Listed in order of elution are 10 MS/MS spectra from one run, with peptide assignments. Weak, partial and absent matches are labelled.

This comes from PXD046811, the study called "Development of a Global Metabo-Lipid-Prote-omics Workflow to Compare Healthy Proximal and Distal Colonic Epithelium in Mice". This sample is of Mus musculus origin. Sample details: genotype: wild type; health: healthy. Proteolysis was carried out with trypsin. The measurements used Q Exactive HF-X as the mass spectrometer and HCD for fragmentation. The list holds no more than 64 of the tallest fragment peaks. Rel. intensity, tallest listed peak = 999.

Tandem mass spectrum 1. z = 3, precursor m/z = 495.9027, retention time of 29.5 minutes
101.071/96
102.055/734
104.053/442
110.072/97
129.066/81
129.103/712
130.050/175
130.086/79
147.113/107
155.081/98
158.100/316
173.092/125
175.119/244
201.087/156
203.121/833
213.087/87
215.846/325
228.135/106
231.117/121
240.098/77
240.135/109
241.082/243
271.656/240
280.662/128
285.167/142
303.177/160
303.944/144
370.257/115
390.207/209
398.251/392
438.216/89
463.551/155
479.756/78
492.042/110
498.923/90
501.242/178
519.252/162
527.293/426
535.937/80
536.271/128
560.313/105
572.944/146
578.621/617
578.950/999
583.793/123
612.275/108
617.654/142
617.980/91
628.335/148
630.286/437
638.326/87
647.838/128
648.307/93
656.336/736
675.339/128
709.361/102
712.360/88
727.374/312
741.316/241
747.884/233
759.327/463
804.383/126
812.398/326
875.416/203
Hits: unassigned

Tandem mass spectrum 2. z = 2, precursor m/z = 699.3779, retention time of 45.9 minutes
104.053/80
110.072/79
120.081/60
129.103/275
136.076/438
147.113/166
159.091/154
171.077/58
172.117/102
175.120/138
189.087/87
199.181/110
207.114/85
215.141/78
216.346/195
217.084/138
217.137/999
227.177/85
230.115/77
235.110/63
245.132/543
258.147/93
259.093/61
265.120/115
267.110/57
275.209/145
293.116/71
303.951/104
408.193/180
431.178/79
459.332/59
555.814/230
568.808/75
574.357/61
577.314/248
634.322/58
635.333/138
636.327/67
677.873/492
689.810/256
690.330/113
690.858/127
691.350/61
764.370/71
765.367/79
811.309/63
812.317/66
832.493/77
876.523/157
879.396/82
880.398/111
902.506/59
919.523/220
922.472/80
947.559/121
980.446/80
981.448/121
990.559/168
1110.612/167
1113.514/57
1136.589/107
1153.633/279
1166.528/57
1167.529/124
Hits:
  MIYASSK[Carbamyl]DAIKK (confidence 0.90)
Molecular formula: C61H104N16O19S; Backbone bonds with an ion: 8 of 11; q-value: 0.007
What each peak is: 147.11 [y1+ +K], 275.21 [y2+ +K], 459.33 [y4+ +AI], 574.36 [y5+ +D], 832.49 [y7+ +SK[Carbamyl]], 919.52 [y8+ +S], 990.56 [y9+ +A], 1153.63 [y10+ +Y], 577.31 [y10++], 245.13 [b2+ +MI], 408.19 [b3+ +Y], 129.10 [y1-H2O+], 902.51 [y8-NH3+], 1136.59 [y10-NH3+], 568.81 [y10-NH3++], 217.14 [a2+], 690.86 [precursor-NH3++], 207.11 [int. YA-CO], 235.11 [int. YA], 104.05 [Imm-M], 136.08 [Imm-Y]

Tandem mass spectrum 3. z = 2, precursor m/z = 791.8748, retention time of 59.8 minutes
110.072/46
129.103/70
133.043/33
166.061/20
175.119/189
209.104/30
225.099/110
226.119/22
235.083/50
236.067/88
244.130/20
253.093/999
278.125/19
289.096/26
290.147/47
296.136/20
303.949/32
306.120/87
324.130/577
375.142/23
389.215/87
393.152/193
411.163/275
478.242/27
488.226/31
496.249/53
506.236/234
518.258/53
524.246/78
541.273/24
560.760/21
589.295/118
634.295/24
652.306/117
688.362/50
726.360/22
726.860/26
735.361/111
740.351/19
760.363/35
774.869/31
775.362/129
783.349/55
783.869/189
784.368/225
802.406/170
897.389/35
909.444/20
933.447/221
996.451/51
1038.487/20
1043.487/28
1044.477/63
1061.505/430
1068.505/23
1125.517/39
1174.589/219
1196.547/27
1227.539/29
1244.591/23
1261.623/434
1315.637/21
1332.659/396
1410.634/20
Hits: unassigned

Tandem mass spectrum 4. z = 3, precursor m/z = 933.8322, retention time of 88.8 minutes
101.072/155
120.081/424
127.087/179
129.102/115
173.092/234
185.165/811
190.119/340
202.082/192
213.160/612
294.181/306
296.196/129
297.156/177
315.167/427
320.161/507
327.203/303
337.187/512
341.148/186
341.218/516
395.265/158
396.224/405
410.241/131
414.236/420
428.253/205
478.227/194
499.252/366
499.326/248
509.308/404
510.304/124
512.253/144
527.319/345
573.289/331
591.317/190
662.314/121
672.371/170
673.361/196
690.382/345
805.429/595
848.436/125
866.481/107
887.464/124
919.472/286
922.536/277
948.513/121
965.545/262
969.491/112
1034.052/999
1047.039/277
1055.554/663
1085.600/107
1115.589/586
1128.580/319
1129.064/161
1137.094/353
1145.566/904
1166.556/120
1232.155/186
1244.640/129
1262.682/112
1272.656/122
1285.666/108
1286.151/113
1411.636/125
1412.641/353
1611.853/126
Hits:
  LVNSLYPEGSKPVK[Carbamyl]VPENPPSMVFK (confidence 0.85)
Molecular formula: C128H203N31O37S; Backbone bonds with an ion: 11 of 24; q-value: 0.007
What each peak is: 294.18 [y2+ +FK], 805.43 [y7+], 919.47 [y8+ +N], 1145.57 [y10+ +PE], 573.29 [y10++], 1244.64 [y11+ +V], 1611.85 [y14+ +PVK[Carbamyl]], 1055.55 [y19++], 1137.09 [y20++ +Y], 213.16 [b2+ +LV], 327.20 [b3+ +N], 414.24 [b4+ +S], 527.32 [b5+ +L], 690.38 [b6+ +Y], 129.10 [y1-H2O+], 297.16 [y5-H2O++], 1047.04 [y19-NH3++], 1128.58 [y20-NH3++], 396.22 [b4-H2O+], 509.31 [b5-H2O+], 672.37 [b6-H2O+], 673.36 [b6-NH3+], 185.17 [a2+], 499.33 [a5+], 202.08 [int. NS], 315.17 [int. NSL], 341.15 [int. PEN], 478.23 [int. NSLY], 499.25 [int. PEGSK], 512.25 [int. PPSMV], 120.08 [Imm-F]

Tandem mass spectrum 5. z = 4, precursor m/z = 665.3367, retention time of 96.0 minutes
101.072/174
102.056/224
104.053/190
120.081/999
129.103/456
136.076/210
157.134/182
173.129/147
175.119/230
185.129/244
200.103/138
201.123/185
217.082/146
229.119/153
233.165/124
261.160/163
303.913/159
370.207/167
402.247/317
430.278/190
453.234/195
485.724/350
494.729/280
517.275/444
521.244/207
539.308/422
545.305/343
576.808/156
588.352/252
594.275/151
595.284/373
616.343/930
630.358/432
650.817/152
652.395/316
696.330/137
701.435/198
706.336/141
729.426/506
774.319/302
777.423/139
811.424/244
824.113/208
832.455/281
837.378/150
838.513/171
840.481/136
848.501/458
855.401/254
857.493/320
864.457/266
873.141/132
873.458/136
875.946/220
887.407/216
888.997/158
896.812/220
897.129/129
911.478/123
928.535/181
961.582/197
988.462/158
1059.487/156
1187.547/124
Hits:
  FSKVEDMAELT[Dehydrated]C[Carbamidomethyl]LNEASVLHNLR (confidence 0.30)
What each peak is: 175.12 [y1+ +R], 402.25 [y3+ +NL], 539.31 [y4+ +H], 652.40 [y5+ +L], 576.81 [y10++], 811.42 [y14++], 875.95 [y15++ +E], 911.48 [y16++ +A], 706.34 [b6+], 837.38 [b7+ +M], 102.06 [Imm-E], 104.05 [Imm-M], 120.08 [Imm-F]

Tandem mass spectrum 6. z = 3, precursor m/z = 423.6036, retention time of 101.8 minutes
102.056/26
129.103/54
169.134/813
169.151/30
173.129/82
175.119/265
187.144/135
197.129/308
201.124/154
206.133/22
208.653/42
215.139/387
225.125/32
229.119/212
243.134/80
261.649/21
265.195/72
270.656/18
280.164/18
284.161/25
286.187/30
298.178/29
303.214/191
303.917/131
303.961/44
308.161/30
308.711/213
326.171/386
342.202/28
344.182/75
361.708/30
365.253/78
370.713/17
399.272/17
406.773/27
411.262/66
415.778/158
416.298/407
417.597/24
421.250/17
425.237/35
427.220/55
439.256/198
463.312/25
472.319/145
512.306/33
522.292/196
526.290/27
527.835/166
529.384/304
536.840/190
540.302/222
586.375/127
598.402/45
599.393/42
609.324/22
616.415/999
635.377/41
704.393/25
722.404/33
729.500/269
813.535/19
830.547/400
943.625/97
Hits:
  PVEITISLLKR (confidence 0.99)
Molecular formula: C58H105N15O16; Backbone bonds with an ion: 10 of 10; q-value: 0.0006
What each peak is: 175.12 [y1+ +R], 303.21 [y2+ +K], 416.30 [y3+ +L], 208.65 [y3++], 529.38 [y4+ +L], 265.20 [y4++], 616.42 [y5+ +S], 308.71 [y5++], 729.50 [y6+ +I], 365.25 [y6++], 830.55 [y7+ +T], 415.78 [y7++], 943.63 [y8+ +I], 472.32 [y8++], 536.84 [y9++ +E], 586.38 [y10++ +V], 197.13 [b2+ +PV], 326.17 [b3+ +E], 439.26 [b4+ +I], 540.30 [b5+ +T], 286.19 [y2-NH3+], 399.27 [y3-NH3+], 598.40 [y5-H2O+], 599.39 [y5-NH3+], 406.77 [y7-H2O++], 463.31 [y8-H2O++], 527.84 [y9-H2O++], 308.16 [b3-H2O+], 522.29 [b5-H2O+], 635.38 [b6-H2O+], 722.40 [b7-H2O+], 169.13 [a2+], 298.18 [a3+], 411.26 [a4+], 512.31 [a5+], 417.60 [precursor-H2O+++], 173.13 [int. IS-CO], 187.14 [int. IT-CO], 201.12 [int. IS], 215.14 [int. IT], 225.13 [int. EI-H2O], 229.12 [int. VE], 243.13 [int. EI], 342.20 [int. VEI], 344.18 [int. EIT], 102.06 [Imm-E]

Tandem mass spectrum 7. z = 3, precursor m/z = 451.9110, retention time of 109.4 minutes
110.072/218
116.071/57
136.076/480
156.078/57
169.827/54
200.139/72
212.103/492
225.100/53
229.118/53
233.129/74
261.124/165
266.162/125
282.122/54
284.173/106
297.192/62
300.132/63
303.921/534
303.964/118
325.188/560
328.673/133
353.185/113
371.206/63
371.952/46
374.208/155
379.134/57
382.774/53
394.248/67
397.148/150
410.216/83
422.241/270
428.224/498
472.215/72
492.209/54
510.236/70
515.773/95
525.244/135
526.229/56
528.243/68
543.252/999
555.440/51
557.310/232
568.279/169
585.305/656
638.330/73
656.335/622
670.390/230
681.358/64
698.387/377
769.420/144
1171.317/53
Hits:
  PNLPYLIDGSHK (confidence 0.99)
Molecular formula: C62H96N16O18; Backbone bonds with an ion: 9 of 11; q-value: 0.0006
What each peak is: 284.17 [y2+ +HK], 371.21 [y3+ +S], 428.22 [y4+ +G], 543.25 [y5+ +D], 656.34 [y6+ +I], 328.67 [y6++], 769.42 [y7+ +L], 212.10 [b2+ +PN], 325.19 [b3+ +L], 422.24 [b4+ +P], 585.31 [b5+ +Y], 698.39 [b6+ +L], 266.16 [y2-H2O+], 410.22 [y4-H2O+], 525.24 [y5-H2O+], 526.23 [y5-NH3+], 638.33 [y6-H2O+], 568.28 [b5-NH3+], 681.36 [b6-NH3+], 297.19 [a3+], 394.25 [a4+], 557.31 [a5+], 670.39 [a6+], 225.10 [int. SH], 229.12 [int. ID], 233.13 [int. PY-CO], 261.12 [int. PY], 282.12 [int. GSH], 374.21 [int. LPY], 397.15 [int. DGSH], 110.07 [Imm-H], 136.08 [Imm-Y]

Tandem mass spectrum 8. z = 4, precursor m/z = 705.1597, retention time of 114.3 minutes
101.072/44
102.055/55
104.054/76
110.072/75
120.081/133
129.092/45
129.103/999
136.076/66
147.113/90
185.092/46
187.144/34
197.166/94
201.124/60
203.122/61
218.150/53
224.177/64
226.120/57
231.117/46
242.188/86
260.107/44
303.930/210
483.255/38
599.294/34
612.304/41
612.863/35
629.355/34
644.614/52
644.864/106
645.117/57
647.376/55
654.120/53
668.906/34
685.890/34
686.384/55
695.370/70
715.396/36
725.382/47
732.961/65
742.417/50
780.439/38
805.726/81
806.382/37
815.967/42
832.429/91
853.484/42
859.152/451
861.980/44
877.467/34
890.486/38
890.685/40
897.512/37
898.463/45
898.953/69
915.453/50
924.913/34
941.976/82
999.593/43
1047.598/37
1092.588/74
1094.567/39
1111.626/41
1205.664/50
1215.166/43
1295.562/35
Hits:
  KIPSGLQELKYLQIIFLHYNSIAK with an M+1 precursor (confidence 0.90)
Molecular formula: C134H214N32O34; Backbone bonds with an ion: 10 of 23; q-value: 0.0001
What each peak is: 147.11 [y1+ +K], 218.15 [y2+ +A], 695.37 [y6+], 832.43 [y7+ +H], 1092.59 [y9+ +FL], 1205.66 [y10+ +I], 780.44 [y13++ +LQI], 861.98 [y14++ +Y], 859.15 [y22+++], 644.61 [y22++++], 242.19 [b2+ +KI], 853.48 [b8+], 629.36 [b11++ +LKY], 129.10 [y1-H2O+], 201.12 [y2-NH3+], 715.40 [y12-NH3++], 224.18 [b2-H2O+], 483.26 [int. PSGLQ], 101.07 [Imm-Q], 102.06 [Imm-E], 110.07 [Imm-H], 120.08 [Imm-F], 136.08 [Imm-Y], 644.86 [y22++++ 13C], 645.12 [y22++++ 13C2]

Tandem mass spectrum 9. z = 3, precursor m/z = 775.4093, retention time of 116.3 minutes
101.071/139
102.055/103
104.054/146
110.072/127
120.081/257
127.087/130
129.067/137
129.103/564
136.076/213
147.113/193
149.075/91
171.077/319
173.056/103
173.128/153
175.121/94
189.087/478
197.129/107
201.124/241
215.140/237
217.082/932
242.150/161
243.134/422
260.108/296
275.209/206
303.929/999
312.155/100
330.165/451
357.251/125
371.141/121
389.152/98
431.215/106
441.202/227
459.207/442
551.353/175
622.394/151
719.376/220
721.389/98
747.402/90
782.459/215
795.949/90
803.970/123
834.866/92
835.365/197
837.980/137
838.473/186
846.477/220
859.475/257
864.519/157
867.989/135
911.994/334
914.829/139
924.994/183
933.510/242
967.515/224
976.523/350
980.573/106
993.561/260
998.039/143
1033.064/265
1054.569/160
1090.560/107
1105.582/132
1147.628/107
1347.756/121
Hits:
  TDLEMQIESLK[Carbamyl]EELAYLKK (confidence 0.75)
What each peak is: 147.11 [y1+ +K], 275.21 [y2+ +K], 551.35 [y4+ +YL], 622.39 [y5+ +A], 864.52 [y7+ +EL], 993.56 [y8+ +E], 747.40 [y12++], 803.97 [y13++ +I], 867.99 [y14++ +Q], 933.51 [y15++ +M], 998.04 [y16++ +E], 1054.57 [y17++ +L], 217.08 [b2+ +TD], 330.17 [b3+ +L], 459.21 [b4+ +E], 129.10 [y1-H2O+], 976.52 [y8-NH3+], 1147.63 [y9-NH3+], 1347.76 [y11-NH3+], 859.48 [y14-NH3++], 924.99 [y15-NH3++], 312.16 [b3-H2O+], 441.20 [b4-H2O+], 189.09 [a2+], 431.22 [a4+], 173.13 [int. SL-CO], 201.12 [int. SL], 215.14 [int. LE-CO], 242.15 [int. QI], 243.13 [int. LE], 260.11 [int. MQ], 371.14 [int. EMQ-H2O], 389.15 [int. EMQ], 101.07 [Imm-Q], 102.06 [Imm-E], 104.05 [Imm-M], 136.08 [Imm-Y]

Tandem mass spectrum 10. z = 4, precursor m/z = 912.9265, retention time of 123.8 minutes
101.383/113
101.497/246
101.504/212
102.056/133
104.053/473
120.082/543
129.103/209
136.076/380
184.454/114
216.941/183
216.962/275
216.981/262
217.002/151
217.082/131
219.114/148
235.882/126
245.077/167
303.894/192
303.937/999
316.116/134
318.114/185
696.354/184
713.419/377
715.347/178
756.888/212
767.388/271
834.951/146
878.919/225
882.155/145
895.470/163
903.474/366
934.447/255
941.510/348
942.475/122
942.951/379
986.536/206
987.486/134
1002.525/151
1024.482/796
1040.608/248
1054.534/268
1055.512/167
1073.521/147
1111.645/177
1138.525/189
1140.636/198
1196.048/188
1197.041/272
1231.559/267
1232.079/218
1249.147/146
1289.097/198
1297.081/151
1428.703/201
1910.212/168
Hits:
  FAFEEGLFLMADEVYQDNVYAEGSQFHSFKK with an M+2 precursor (confidence 0.90)
Molecular formula: C169H236N38O51S; Backbone bonds with an ion: 9 of 30; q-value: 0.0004
What each peak is: 1428.70 [y12+], 878.92 [y15++ +DNV], 942.95 [y16++ +Q], 1024.48 [y17++ +Y], 1138.53 [y19++ +EV], 1196.05 [y20++ +D], 1231.56 [y21++ +A], 1297.08 [y22++ +M], 219.11 [b2+ +FA], 1054.53 [b9+], 129.10 [y1-H2O+], 903.47 [y7-H2O+], 934.45 [y16-NH3++], 316.12 [int. EEG], 318.11 [int. MAD], 102.06 [Imm-E], 104.05 [Imm-M], 120.08 [Imm-F], 136.08 [Imm-Y]